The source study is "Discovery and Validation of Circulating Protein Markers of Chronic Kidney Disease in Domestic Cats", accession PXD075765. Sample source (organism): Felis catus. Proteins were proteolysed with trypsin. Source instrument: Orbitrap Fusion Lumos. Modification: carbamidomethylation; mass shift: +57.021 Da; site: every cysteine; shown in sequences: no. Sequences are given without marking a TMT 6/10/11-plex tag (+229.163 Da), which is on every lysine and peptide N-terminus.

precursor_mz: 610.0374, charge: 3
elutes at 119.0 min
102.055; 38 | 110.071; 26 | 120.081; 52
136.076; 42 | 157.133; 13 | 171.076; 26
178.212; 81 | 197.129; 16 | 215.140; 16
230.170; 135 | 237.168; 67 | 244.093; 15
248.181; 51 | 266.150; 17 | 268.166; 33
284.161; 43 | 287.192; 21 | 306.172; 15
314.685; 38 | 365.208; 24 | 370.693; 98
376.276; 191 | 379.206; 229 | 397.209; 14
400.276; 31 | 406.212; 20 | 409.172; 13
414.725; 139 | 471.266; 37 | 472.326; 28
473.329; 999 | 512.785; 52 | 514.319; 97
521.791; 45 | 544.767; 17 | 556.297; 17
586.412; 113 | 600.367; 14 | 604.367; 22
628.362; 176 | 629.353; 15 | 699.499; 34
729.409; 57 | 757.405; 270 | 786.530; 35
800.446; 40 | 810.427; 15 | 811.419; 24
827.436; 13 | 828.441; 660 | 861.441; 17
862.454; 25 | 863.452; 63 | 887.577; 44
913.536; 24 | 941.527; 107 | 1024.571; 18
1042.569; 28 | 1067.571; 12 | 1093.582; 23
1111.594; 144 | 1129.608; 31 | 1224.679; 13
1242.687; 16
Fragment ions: [(102.055, "Imm-E"), (197.129, "internal-IT-H2O"), (215.140, "internal-IT"), (230.170, "tag ion"), (237.168, "y2^2"), (244.093, "internal-NE"), (287.192, "b1"), (376.276, "y1"), (400.276, "b2"), (473.329, "y2"), (514.319, "b3"), (586.412, "y3"), (600.367, "a4"), (604.367, "precursor-NH3^3"), (628.362, "b4"), (699.499, "y4"), (729.409, "a5"), (757.405, "b5"), (786.530, "y5"), (800.446, "a6"), (810.427, "b6-H2O"), (811.419, "b6-NH3"), (828.441, "b6"), (887.577, "y6"), (913.536, "a7"), (941.527, "b7"), (1024.571, "b8-H2O"), (1042.569, "b8"), (1111.594, "b9-H2O"), (1129.608, "b9"), (1224.679, "b10-H2O"), (1242.687, "b10")]
Candidate peptides: {"GLNNEAITSLLPK": "99%"}
Mods: only the fixed ones
Formula: C76[13C]8H144N18[15N]2O24
Matched intensity: 72%
Bonds covered: 12 of 12
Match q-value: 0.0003
Precursor neutral mass: 1827.090 Da
Order not fixed by the main ion series: none